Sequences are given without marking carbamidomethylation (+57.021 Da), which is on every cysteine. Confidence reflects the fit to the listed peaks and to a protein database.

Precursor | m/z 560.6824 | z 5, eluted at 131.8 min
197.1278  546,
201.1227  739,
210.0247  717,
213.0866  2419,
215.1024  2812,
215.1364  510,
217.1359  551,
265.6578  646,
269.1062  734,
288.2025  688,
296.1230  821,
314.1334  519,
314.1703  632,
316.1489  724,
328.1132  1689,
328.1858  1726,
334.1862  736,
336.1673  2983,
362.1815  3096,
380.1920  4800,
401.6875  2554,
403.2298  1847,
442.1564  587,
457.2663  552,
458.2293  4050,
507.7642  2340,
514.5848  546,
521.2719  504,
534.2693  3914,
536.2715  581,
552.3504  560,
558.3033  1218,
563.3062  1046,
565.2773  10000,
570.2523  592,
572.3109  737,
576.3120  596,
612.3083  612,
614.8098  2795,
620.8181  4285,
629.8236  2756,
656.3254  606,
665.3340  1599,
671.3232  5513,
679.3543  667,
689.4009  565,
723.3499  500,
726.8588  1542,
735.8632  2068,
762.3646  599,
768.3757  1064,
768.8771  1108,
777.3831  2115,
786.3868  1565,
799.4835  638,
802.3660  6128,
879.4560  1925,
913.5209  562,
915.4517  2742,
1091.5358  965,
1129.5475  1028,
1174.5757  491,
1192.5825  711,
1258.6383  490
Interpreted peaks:
197.1278: internal PV
201.1227: internal TV
213.0866: internal PD
215.1024: internal VD
215.1364: a(2)
269.1062: internal MH
296.1230: internal PDT-18
314.1334: internal PDT
314.1703: internal VDV
316.1489: internal DTV
328.1132: internal PDD
328.1858: internal DVI
334.1862: internal HPV
336.1673: y(5)^2
362.1815: b(3)-18
380.1920: b(3)
401.6875: y(6)^2
403.2298: y(3)
442.1564: internal NPDD
457.2663: b(8)-18^2
458.2293: y(7)^2
507.7642: y(8)^2
514.5848: y(13)^3
534.2693: y(4)
552.3504: internal PVLKN
558.3033: b(5)-18
563.3062: b(10)-18^2
565.2773: y(9)^2
572.3109: b(10)^2
576.3120: b(5)
614.8098: y(10)^2
620.8181: b(11)-18^2
629.8236: b(11)^2
656.3254: y(11)-18^2
665.3340: y(11)^2
671.3232: y(5)
689.4009: b(6)
726.8588: b(13)-18^2
735.8632: b(13)^2
762.3646: y(13)-18^2
777.3831: b(14)-18^2
786.3868: b(14)^2
799.4835: b(7)-18
802.3660: y(6)
913.5209: b(8)-18
915.4517: y(7)
1129.5475: y(9)
1258.6383: b(11)
Sequences that fit:
* ELHPVLKNPDDPDTVDVIMHMLDR - 0.99
Modifications: none
Chemical formula: C121H195N33O39S2
Calculated mass: 2798.3731 Da
Precursor mass error: +0.9 ppm
Bonds covered: 14 of 23
Neutral mass: 2798.376 Da

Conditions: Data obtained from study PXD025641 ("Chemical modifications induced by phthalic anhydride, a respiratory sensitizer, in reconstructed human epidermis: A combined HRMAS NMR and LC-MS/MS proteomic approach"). Source species: Homo sapiens. Conditions of this sample: material: reconstructed human epidermis. The protease used was trypsin. Acquisition instrument: Q Exactive HF.